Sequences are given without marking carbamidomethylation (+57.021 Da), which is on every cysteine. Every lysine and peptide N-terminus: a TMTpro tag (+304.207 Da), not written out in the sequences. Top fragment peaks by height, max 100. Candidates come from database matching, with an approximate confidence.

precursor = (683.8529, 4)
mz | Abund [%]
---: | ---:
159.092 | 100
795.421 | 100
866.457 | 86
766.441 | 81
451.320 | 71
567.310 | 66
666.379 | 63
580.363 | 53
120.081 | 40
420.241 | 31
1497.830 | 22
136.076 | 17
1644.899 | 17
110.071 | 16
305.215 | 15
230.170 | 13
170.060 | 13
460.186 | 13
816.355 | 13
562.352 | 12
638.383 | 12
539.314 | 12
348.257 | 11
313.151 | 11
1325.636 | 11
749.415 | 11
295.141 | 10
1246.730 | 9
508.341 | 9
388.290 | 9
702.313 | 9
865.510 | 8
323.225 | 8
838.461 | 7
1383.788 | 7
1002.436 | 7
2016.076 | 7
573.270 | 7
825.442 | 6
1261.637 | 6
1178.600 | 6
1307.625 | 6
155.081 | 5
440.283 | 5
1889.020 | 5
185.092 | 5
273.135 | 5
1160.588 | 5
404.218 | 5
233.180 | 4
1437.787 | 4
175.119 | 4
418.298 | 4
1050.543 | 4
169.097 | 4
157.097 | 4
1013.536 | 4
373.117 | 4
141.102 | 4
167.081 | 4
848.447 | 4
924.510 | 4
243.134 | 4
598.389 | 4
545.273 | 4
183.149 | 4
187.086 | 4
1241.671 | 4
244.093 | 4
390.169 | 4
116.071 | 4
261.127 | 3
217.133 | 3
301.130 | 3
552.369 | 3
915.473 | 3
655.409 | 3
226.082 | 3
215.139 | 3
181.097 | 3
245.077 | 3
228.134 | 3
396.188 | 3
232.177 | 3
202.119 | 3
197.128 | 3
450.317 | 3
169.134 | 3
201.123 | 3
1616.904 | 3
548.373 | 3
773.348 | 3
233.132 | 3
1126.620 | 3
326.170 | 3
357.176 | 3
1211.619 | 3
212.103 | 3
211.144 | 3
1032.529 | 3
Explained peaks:
120.081,F immonium
141.102,internal-AP-CO
157.097,internal-PS-CO
159.092,W immonium
167.081,internal-PS-H2O
169.097,internal-AP
185.092,internal-PS
215.139,internal-LE-CO
226.082,internal-EN-H2O
233.132,internal-M(+15.99)L-CO
243.134,internal-LE
244.093,internal-EN
261.127,internal-M(+15.99)L
273.135,internal-NW-CO
295.141,internal-PSQ-H2O
301.130,internal-NW
305.215,tag ion
313.151,internal-PSQ
357.176,internal-LEN
390.169,internal-M(+15.99)LE
420.241,b1
451.320,y1
460.186,internal-PSQM(+15.99)
539.314,a2
562.352,y2-H2O
567.310,b2
573.270,internal-PSQM(+15.99)L
580.363,y2
638.383,a3
666.379,b3
702.313,internal-PSQM(+15.99)LE
749.415,y3-NH3
766.441,y3
795.421,b4
838.461,a5
848.447,b5-H2O
865.510,y4
866.457,b5
1032.529,b7-H2O
1050.543,b7
1160.588,b8-H2O
1178.600,b8
1261.637,b9-CH4SO
1307.625,b9-H2O
1325.636,b9
Top hit: DFVEAPSQM(+15.99)LENWVWEK
Probability: 99%
Modifications: oxidation on M9 | Theoretical neutral mass: 2731.3813 Da | Mass error: +0.4 ppm | Matched intensity: 74% | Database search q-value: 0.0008 | Neutral mass: 2731.382 Da | Residues the ladder does not order: P6-S7, L10-W13

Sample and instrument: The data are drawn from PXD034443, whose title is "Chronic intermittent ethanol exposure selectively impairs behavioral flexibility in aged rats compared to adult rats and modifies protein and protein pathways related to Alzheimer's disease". Organism(s): Rattus norvegicus. Digest: trypsin. For these measurements the instrument was Q Exactive HF.